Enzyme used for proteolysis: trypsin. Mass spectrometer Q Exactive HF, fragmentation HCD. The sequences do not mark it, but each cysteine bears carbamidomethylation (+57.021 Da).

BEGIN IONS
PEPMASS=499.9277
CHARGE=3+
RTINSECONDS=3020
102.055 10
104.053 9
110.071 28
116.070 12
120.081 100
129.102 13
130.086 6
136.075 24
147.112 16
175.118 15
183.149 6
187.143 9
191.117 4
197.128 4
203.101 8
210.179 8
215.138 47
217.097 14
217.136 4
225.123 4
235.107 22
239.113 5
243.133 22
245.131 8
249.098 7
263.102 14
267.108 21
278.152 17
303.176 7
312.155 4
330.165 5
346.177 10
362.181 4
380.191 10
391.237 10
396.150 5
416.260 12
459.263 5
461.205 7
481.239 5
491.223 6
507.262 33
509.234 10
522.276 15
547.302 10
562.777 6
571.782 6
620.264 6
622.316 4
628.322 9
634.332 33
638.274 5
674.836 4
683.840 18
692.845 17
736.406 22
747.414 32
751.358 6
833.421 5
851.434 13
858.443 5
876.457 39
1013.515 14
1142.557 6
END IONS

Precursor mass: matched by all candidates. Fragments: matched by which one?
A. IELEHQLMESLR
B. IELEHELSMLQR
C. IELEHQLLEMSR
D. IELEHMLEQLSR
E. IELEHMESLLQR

Answer: B (IELEHELSMLQR). b and y ions with a match: 10 for A, 16 for B, 10 for C, 10 for D and 12 for E.

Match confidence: 99%
Fragment matches:
102.055 imm. E
104.053 imm. M
110.071 imm. H
175.118 y1
215.138 a2
217.136 internal-ML-CO
225.123 b2-H2O
239.113 internal-EH-CO
243.133 b2
245.131 internal-ML
249.098 internal-EH-H2O
267.108 internal-EH
303.176 y2
312.155 internal-ELS-H2O
330.165 internal-ELS
362.181 internal-LEH-H2O
380.191 internal-LEH
396.150 internal-EHE
416.260 y3
461.205 internal-ELSM
507.262 y8^2
509.234 internal-ELEH
547.302 y4
562.777 y9-H2O^2
571.782 y9^2
622.316 b5
628.322 y10^2
634.332 y5
683.840 y11-H2O^2
692.845 y11^2
747.414 y6
751.358 b6
858.443 y7-H2O
876.457 y7
1013.515 y8
1142.557 y9